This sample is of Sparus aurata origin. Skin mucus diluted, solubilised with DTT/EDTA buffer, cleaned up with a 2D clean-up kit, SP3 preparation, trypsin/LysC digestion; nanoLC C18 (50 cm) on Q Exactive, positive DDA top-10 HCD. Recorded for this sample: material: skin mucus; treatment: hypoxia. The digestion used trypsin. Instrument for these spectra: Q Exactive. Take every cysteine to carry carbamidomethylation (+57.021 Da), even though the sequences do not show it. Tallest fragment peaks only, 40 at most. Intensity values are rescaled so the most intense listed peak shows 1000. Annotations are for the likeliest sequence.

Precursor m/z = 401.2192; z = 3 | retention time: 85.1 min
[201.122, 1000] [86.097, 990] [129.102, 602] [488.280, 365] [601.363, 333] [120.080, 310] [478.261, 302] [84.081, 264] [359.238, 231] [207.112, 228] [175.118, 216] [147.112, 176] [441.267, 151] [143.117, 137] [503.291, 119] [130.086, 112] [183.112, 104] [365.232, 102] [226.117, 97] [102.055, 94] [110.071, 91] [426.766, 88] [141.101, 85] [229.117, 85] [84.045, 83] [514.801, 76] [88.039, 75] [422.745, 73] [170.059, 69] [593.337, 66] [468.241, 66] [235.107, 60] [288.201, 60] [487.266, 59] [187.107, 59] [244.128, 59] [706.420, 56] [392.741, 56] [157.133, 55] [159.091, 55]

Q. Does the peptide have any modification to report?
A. The answer is no.

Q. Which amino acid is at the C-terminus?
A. R, arginine.

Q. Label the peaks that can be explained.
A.
  175.12 y1
  288.20 y2
  359.24 y3
  488.28 y4
  601.36 y5
  365.23 y6++
  422.75 y7++
  487.27 y8++
  229.12 b2
  478.26 y8-H2O++
  88.04 a1
  201.12 a2
  244.13 int DK
  84.05 Imm-E-H2O
  84.08 Imm-K-NH3
  86.10 Imm-L/I
  102.06 Imm-E

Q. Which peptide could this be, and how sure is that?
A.
- DLEDKLEALR 99%

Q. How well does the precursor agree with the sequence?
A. The deviation from the calculated m/z of 401.2189 is +0.6 ppm.

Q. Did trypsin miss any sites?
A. The missed-cleavage count is 1, with no cut after K5.

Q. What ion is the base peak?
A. The peak at m/z 201.122 is assigned to a2, which represents the first 2 residues (DL), charge 1+, minus CO.

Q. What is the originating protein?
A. Glucosidase 2 subunit beta (PRKCSH, A0A671V788), residues 172 to 181.